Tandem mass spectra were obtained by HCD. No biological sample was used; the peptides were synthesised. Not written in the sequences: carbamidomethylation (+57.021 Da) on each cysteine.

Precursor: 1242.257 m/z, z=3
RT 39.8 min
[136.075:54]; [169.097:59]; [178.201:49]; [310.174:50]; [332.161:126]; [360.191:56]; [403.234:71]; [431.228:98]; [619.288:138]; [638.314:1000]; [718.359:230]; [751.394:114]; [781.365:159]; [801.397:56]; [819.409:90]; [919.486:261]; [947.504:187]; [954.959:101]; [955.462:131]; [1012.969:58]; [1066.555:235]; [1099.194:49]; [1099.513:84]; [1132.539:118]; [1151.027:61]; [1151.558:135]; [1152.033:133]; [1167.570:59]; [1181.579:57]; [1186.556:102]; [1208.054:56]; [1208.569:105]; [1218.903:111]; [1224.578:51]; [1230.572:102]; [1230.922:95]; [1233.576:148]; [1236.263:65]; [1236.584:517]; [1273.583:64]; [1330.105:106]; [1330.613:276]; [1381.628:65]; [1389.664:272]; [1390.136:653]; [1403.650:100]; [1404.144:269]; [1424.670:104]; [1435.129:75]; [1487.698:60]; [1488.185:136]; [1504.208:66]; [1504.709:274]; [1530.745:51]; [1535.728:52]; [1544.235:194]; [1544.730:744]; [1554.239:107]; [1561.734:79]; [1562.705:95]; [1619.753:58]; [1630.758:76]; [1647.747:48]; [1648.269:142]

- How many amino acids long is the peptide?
  The peptide is 34 residues long.

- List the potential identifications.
  APYVGMVTKPANEQSQDFSIHNEDFPALPGSSYK (confident)

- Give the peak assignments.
  638.314: y6
1236.584: precursor-NH3^3
1330.613: b24^2 13C
1404.144: b25^2 13C
919.486: y9
1066.555: y10
718.359: b7
1544.235: b28^2
947.504: b9
781.365: y14^2
619.288: b6
955.462: y17^2 13C
332.161: b3
751.394: y7
1330.105: b24^2
1424.670: y13
954.959: y17^2
1403.650: b25^2
431.228: b4
819.409: b8
1561.734: y14
403.234: a4
1504.208: y27^2
1236.263: precursor-H2O^3
1487.698: b27^2
169.097: b2
1181.579: y11
1208.054: b22^2
360.191: internal PYV
801.397: b8-H2O
136.075: Y immonium
1535.728: b28-NH3^2
310.174: y2
1647.747: y30^2

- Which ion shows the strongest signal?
  The ion observed at m/z 638.314 is y6. It represents the last 6 residues (PGSSYK), charge 1+.

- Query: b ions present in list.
  b2, b3, b4, b6, b7, b8, b9, b22, b24, b25, b27 and b28.

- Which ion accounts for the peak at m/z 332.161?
  The m/z 332.161 peak is b3, meaning the first 3 residues (APY), charge 1+.